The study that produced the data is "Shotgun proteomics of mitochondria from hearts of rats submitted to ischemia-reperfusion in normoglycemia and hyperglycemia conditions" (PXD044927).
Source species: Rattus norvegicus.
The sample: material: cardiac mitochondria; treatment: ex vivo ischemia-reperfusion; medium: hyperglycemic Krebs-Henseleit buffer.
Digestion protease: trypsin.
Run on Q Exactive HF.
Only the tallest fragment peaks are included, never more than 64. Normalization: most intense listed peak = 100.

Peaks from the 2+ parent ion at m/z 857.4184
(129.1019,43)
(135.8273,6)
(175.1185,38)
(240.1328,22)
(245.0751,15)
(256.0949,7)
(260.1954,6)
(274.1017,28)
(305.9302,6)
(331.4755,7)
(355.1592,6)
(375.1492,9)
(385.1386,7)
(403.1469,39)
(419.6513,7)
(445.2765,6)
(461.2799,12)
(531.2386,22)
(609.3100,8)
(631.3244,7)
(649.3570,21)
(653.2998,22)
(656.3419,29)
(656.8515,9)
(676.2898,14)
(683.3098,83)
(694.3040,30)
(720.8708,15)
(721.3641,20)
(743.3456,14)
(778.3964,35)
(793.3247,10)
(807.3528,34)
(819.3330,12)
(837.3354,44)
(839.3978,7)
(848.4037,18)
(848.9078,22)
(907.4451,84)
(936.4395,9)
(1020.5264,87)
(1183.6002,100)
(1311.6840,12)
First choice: TGDEKYIEESTASKR - 99%
PTMs: none | Monoisotopic mass: 1712.8217 Da | Precursor error: +0.3 ppm | Share of listed intensity explained: 63% | Backbone bonds with an ion: 9 of 14 | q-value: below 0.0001 | Neutral mass: 1712.822 Da
Fragment annotation:
- y10, 1183.6002
- y9, 1020.5264
- y8, 907.4451
- b4, 403.1469
- y1, 175.1185
- y7, 778.3964
- b6, 694.3040
- y11++, 656.3419
- b3, 274.1017
- p-NH3++, 848.9078
- b5, 531.2386
- y6, 649.3570
- p-H2O++, 848.4037
- internal DE, 245.0751
- y12++, 720.8708
- b6-H2O, 676.2898
- y11, 1311.6840
- y4, 461.2799
- b8, 936.4395
- a4, 375.1492
- b3-H2O, 256.0949
- b4-H2O, 385.1386